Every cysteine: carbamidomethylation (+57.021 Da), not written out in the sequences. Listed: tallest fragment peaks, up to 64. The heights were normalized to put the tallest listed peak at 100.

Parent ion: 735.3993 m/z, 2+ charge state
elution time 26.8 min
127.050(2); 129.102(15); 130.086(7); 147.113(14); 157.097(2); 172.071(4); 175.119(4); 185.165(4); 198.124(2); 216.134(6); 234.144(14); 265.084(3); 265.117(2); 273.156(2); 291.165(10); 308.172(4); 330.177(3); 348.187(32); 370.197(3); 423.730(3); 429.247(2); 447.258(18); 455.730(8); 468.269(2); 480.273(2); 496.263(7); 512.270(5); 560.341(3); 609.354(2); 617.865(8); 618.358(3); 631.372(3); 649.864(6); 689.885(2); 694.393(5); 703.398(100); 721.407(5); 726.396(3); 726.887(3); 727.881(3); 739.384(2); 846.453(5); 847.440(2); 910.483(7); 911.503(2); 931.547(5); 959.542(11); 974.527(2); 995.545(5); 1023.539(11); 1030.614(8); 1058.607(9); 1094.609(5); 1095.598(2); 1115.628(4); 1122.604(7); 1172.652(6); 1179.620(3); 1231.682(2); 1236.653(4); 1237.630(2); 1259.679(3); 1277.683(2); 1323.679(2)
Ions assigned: 147.113 -> y1; 234.144 -> y2; 291.165 -> y3; 348.187 -> y4; 447.258 -> y5; 560.341 -> y6; 631.372 -> y7; 974.527 -> y10; 649.864 -> y13^2+; 172.071 -> b2; 496.263 -> b5; 455.730 -> b9^2+; 1023.539 -> b10; 512.270 -> b10^2+; 1122.604 -> b11; 1179.620 -> b12; 1236.653 -> b13; 1323.679 -> b14; 129.102 -> y1-H2O; 130.086 -> y1-NH3; 216.134 -> y2-H2O; 273.156 -> y3-H2O; 330.177 -> y4-H2O; 429.247 -> y5-H2O; 617.865 -> y13-CH4SO^2+; 846.453 -> b9-CH4SO; 959.542 -> b10-CH4SO; 1058.607 -> b11-CH4SO; 1115.628 -> b12-CH4SO; 1172.652 -> b13-CH4SO; 1259.679 -> b14-CH4SO; 468.269 -> a5; 995.545 -> a10; 1094.609 -> a11; 703.398 -> p-CH4SO^2+; 726.396 -> p-H2O^2+; 726.887 -> p-NH3^2+; 157.097 -> internal VG
Possible peptides:
1. GNPARPM(+15.99)VAIVGGSK [98%]
Molecular formula: C62H108N20O19S | Error: +1.4 ppm | Bonds covered: 9 of 14 | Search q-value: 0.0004

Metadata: Proteolytic enzyme: trypsin. Instrument and fragmentation method: Q Exactive, HCD.